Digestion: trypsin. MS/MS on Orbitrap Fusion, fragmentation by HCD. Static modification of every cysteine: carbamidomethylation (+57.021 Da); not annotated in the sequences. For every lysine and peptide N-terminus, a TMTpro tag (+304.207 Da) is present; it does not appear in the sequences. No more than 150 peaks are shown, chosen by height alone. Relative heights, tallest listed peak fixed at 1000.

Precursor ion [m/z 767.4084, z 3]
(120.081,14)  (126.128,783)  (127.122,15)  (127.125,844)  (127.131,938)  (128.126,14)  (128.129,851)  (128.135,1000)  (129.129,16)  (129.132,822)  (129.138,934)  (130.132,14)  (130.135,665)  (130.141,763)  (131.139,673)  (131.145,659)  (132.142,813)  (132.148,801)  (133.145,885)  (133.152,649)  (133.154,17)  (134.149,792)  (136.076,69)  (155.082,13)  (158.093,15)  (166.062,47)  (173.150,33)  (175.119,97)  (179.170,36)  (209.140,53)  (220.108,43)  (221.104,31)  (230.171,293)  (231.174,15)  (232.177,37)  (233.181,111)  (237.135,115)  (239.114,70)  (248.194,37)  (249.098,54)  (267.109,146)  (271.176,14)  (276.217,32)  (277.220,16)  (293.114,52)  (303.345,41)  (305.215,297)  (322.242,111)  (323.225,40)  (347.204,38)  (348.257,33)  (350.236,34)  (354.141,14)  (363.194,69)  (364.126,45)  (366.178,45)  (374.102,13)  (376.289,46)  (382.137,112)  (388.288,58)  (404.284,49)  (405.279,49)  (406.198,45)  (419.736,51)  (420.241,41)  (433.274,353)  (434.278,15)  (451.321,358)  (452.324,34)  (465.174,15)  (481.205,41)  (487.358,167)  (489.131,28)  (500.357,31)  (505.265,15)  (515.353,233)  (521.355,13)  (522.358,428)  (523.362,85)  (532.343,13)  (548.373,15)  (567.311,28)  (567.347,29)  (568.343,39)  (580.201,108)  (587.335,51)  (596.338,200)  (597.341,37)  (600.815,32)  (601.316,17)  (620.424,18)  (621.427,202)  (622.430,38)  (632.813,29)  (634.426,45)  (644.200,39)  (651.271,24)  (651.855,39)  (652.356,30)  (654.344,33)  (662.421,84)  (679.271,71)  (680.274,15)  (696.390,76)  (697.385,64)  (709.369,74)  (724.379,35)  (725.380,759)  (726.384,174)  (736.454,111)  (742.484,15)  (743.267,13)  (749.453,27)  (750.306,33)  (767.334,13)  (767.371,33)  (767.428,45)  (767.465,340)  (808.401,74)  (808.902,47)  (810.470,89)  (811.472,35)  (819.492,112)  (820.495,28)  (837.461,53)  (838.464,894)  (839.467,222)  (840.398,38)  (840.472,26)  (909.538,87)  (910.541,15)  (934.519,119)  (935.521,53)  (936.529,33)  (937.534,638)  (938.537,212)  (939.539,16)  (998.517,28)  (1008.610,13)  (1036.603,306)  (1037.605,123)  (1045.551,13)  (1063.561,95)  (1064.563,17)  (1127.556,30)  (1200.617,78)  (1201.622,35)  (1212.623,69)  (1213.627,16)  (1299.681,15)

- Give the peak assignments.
  451.32 is y1 | 522.36 is y2 | 621.43 is y3 | 736.45 is y4 | 998.52 is y6 | 1127.56 is y7 | 632.81 is y8^2 | 433.27 is b1 | 596.34 is b2 | 725.38 is b3 | 838.46 is b4 | 937.53 is b5 | 1036.60 is b6 | 587.34 is b7^2 | 651.86 is b8^2 | 709.37 is b9^2 | 840.40 is b11^2 | 819.49 is y5-CH4SO | 934.52 is y6-CH4SO | 1063.56 is y7-CH4SO | 1200.62 is y8-CH4SO | 600.82 is y8-CH4SO^2 | 1299.68 is y9-CH4SO | 405.28 is a1 | 568.34 is a2 | 810.47 is a4 | 909.54 is a5 | 1008.61 is a6 | 209.14 is int VH-CO | 237.14 is int VH | 239.11 is int HE-CO | 249.10 is int HE-H2O | 267.11 is int HE | 293.11 is int YE | 364.13 is int HED-H2O | 366.18 is int VHE | 382.14 is int HED | 406.20 is int YEL | 481.21 is int VHED | 505.27 is int YELV | 136.08 is imm. Y | 305.22 is tag ion | 126.13 is reporter ion | 127.12 is reporter ion | 127.13 is reporter ion | 127.13 is reporter ion | 128.13 is reporter ion | 128.13 is reporter ion | 128.14 is reporter ion | 129.13 is reporter ion | 129.13 is reporter ion | 129.14 is reporter ion | 130.13 is reporter ion | 130.14 is reporter ion | 130.14 is reporter ion | 131.14 is reporter ion | 131.15 is reporter ion | 132.14 is reporter ion | 132.15 is reporter ion | 133.15 is reporter ion | 133.15 is reporter ion | 133.15 is reporter ion | 134.15 is reporter ion | 434.28 is b1 iso1 | 452.32 is y1 iso1 | 523.36 is y2 iso1 | 597.34 is b2 iso1 | 601.32 is y8-CH4SO^2 iso1 | 622.43 is y3 iso1 | 652.36 is b8^2 iso1 | 726.38 is b3 iso1 | 811.47 is a4 iso1 | 820.50 is y5-CH4SO iso1 | 839.47 is b4 iso1 | 840.47 is b4 iso2 | 910.54 is a5 iso1 | 935.52 is y6-CH4SO iso1 | 936.53 is y6-CH4SO iso2 | 938.54 is b5 iso1 | 939.54 is b5 iso2 | 1037.61 is b6 iso1 | 1064.56 is y7-CH4SO iso1 | 1201.62 is y8-CH4SO iso1

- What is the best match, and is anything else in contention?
  QYELVVHEDM(+15.99)DVAK
How sure: very high

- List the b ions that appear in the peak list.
  b1, b2, b3, b4, b5, b6, b7, b8, b9 and b11.

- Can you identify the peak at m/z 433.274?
  Identity of m/z 433.274: b1 - the first residue (Q), charge 1+.